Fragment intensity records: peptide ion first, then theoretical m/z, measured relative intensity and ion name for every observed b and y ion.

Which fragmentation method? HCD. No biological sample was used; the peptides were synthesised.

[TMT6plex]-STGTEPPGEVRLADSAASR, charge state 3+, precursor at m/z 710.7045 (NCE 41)
175.1190,41 (y1)
262.1510,4 (y2)
317.2022,18 (b1)
333.1881,4 (y3)
404.2252,6 (y4)
418.2499,12 (b2)
473.7569,2 (y9 2+)
475.2714,14 (b3)
491.2572,89 (y5)
523.2911,43 (y10 2+)
576.3190,34 (b4)
606.2842,10 (y6)
664.8495,6 (y13 2+)
670.8540,6 (b11 2+)
705.3616,100 (b5)
713.3759,88 (y14 2+)
727.3961,2 (b12 2+)
790.4053,21 (y8)
802.4144,5 (b6)
820.4281,28 (b14 2+)
828.4210,3 (y16 2+)
856.9318,5 (y17 2+)
863.9441,6 (b15 2+)
899.4672,9 (b7)
907.4556,6 (y18 2+)
956.4886,4 (b8)
978.4972,5 (b18 2+)
1085.5312,5 (b9)

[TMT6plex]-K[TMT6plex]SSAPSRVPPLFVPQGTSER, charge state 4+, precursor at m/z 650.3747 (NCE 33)
175.1190,29 (y1)
294.2177,10 (b1 2+)
304.1616,2 (y2)
337.7337,4 (b2 2+)
381.2497,6 (b3 2+)
387.6907,76 (y7 2+)
391.1936,4 (y3)
391.5766,24 (b7 3+)
416.7683,10 (b4 2+)
424.5994,5 (b8 3+)
437.2249,6 (y8 2+)
456.9503,6 (b9 3+)
489.3012,6 (b10 3+)
492.2412,4 (y4)
508.8107,2 (b6 2+)
526.9959,28 (b11 3+)
549.2627,24 (y5)
576.0187,89 (b12 3+)
586.8612,7 (b7 2+)
609.0415,78 (b13 3+)
636.3954,6 (b8 2+)
641.3925,4 (b14 3+)
664.3539,7 (y12 2+)
677.3213,17 (y6)
684.0786,4 (b15 3+)
684.9218,1 (b9 2+)
703.0858,1 (b16 3+)
736.7684,1 (b17 3+)
774.3741,100 (y7)
789.9902,24 (b11 2+)
808.7932,2 (b19 3+)
863.5244,53 (b12 2+)
873.4424,6 (y8)
883.9810,4 (y16 2+)
913.0587,28 (b13 2+)
919.4996,2 (y17 2+)
963.0156,2 (y18 2+)
1006.5316,2 (y19 2+)
1020.5109,4 (y9)
1230.6477,1 (y11)
1327.7004,4 (y12)

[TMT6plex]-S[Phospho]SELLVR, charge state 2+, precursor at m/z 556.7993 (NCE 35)
175.1190,100 (y1)
274.1874,11 (y2)
387.2714,13 (y3)
397.1686,16 (b1)
484.2006,1 (b2)
500.3555,27 (y4)
613.2432,17 (b3)
629.3981,5 (y5)
716.4301,22 (y6)
726.3273,29 (b4)
839.4113,30 (b5)
938.4797,10 (b6)

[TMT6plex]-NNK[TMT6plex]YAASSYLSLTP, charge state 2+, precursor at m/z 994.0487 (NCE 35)
116.0706,10 (y1)
217.1183,11 (y2)
344.2131,3 (b1)
458.2561,2 (b2)
604.3454,28 (b7 2+)
647.8615,77 (b8 2+)
729.3931,93 (b9 2+)
785.9351,90 (b10 2+)
829.4511,100 (b11 2+)
885.9932,10 (b12 2+)
936.5170,9 (b13 2+)
978.5773,4 (b4)
1049.6144,4 (b5)
1120.6515,7 (b6)
1207.6836,5 (b7)
1294.7156,5 (b8)
1457.7789,6 (b9)
1570.8629,2 (b10)

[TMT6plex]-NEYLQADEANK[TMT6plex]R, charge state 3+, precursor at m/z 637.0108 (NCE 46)
175.1190,35 (y1)
266.6920,2 (y2 2+)
323.7135,1 (y3 2+)
344.2131,37 (b1)
359.2321,12 (y4 2+)
423.7534,19 (y5 2+)
473.2557,100 (b2)
516.7854,1 (y7 2+)
532.3768,2 (y2)
580.8147,2 (y8 2+)
636.3190,65 (b3)
646.4198,1 (y3)
717.4569,6 (y4)
749.4031,21 (b4)
846.4995,9 (y5)
877.4617,9 (b5)
948.4988,2 (b6)
961.5264,3 (y6)
1032.5636,5 (y7)
1063.5258,4 (b7)
1160.6221,3 (y8)
1192.5684,1 (b8)
1273.7062,2 (y9)

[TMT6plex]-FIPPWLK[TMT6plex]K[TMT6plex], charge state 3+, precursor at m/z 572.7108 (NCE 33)
367.2704,2 (y2 2+)
376.2757,5 (y1)
377.2386,22 (b1)
423.8125,3 (y3 2+)
490.3227,34 (b2)
516.8521,3 (y4 2+)
565.3785,10 (y5 2+)
613.9049,100 (y6 2+)
670.4470,12 (y7 2+)
733.5336,2 (y2)
846.6177,1 (y3)
1129.7498,1 (y5)

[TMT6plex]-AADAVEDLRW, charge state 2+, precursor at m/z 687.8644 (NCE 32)
205.0972,3 (y1)
301.2073,7 (b1)
361.1983,2 (y2)
372.2444,5 (b2)
474.2823,100 (y3)
487.2714,30 (b3)
558.3085,11 (b4)
585.8195,16 (b9 2+)
589.3093,5 (y4)
657.3769,14 (b5)
718.3519,2 (y5)
786.4195,10 (b6)
817.4203,2 (y6)
888.4574,22 (y7)
901.4465,95 (b7)
1003.4843,3 (y8)
1014.5305,4 (b8)
1074.5215,6 (y9)

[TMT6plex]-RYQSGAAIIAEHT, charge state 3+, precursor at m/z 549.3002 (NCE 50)
120.0655,1 (y1)
129.0659,2 (y2 2+)
193.6393,3 (b1 2+)
257.1244,16 (y2)
339.2003,3 (b3 2+)
382.7163,2 (b4 2+)
386.2713,7 (b1)
411.2270,24 (b5 2+)
446.7455,69 (b6 2+)
457.2041,1 (y4)
482.2641,100 (b7 2+)
538.8062,20 (b8 2+)
549.3347,9 (b2)
595.3481,2 (b9 2+)
677.3932,1 (b3)
764.4252,2 (b4)
821.4467,7 (b5)
892.4838,25 (b6)
963.5209,48 (b7)
1076.6050,11 (b8)
1189.6891,1 (b9)

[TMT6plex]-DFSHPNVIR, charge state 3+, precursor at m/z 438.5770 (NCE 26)
175.1190,8 (y1)
288.2030,4 (y2)
299.6872,100 (y5 2+)
358.6819,23 (b4 2+)
368.2166,5 (y6 2+)
387.2714,10 (y3)
464.2297,5 (b6 2+)
485.2669,4 (y8 2+)
492.2656,8 (b2)
501.3144,24 (y4)
513.7639,7 (b7 2+)
570.3060,2 (b8 2+)
579.2976,53 (b3)
598.3671,76 (y5)
716.3565,29 (b4)

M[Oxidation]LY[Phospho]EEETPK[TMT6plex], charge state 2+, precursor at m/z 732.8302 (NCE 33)
261.1267,23 (b2)
376.2757,20 (y1)
473.3285,100 (y2)
504.1564,24 (b3)
574.3762,29 (y3)
633.1990,10 (b4)
703.4188,27 (y4)
762.2416,6 (b5)
832.4614,21 (y5)
891.2842,5 (b6)
961.5040,24 (y6)
992.3318,2 (b7)
1204.5336,16 (y7)

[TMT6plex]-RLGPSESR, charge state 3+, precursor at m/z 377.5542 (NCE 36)
175.1190,92 (y1)
193.6393,26 (b1 2+)
262.1510,100 (y2)
278.6920,9 (b3 2+)
288.1428,22 (y5 2+)
327.2184,7 (b4 2+)
370.7345,18 (b5 2+)
386.2713,5 (b1)
391.1936,20 (y3)
435.2558,23 (b6 2+)
478.2256,81 (y4)
478.7718,12 (b7 2+)
575.2784,31 (y5)
632.2998,27 (y6)
745.3839,21 (y7)

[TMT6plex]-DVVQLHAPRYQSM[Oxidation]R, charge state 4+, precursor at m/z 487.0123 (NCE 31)
175.1190,9 (y1)
345.1971,20 (b1)
387.8576,32 (y9 3+)
409.1864,2 (y3)
425.5523,5 (y10 3+)
444.2656,95 (b2)
461.2714,27 (b6 2+)
468.2385,5 (y11 3+)
477.2347,36 (y7 2+)
496.7899,9 (b7 2+)
512.7533,64 (y8 2+)
541.9650,2 (b12 3+)
543.3340,100 (b3)
581.2827,95 (y9 2+)
637.8248,39 (y10 2+)
671.3926,93 (b4)
701.8541,18 (y11 2+)
751.3882,2 (y12 2+)
784.4766,45 (b5)

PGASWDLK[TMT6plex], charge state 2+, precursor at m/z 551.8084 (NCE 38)
155.0815,100 (b2)
226.1186,65 (b3)
313.1506,26 (b4)
376.2757,79 (y1)
489.3598,99 (y2)
499.2299,2 (b5)
604.3867,73 (y3)
614.2569,6 (b6)
790.4661,25 (y4)
877.4981,20 (y5)
948.5352,7 (y6)
1005.5566,15 (y7)

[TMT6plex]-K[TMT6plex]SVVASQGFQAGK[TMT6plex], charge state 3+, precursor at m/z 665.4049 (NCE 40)
217.1522,3 (y2 2+)
294.2177,5 (b1 2+)
337.7337,27 (b2 2+)
376.2757,28 (y1)
387.2679,74 (b3 2+)
433.2972,87 (y2)
436.8021,75 (b4 2+)
472.3207,64 (b5 2+)
504.3343,100 (y3)
515.8367,36 (b6 2+)
579.8660,39 (b7 2+)
587.4281,17 (b1)
608.3767,66 (b8 2+)
611.3431,2 (y10 2+)
632.3929,44 (y4)
674.4601,17 (b2)
681.9109,11 (b9 2+)
745.9402,5 (b10 2+)
773.5286,27 (b3)
779.4613,17 (y5)
781.4587,3 (b11 2+)
809.9695,1 (b12 2+)
836.4828,38 (y6)
872.5970,27 (b4)
943.6341,24 (b5)
964.5413,7 (y7)
1030.6661,14 (b6)
1051.5734,14 (y8)
1122.6105,9 (y9)
1158.7247,8 (b7)
1215.7461,13 (b8)
1221.6790,3 (y10)
1362.8146,3 (b9)
1407.7793,3 (y12)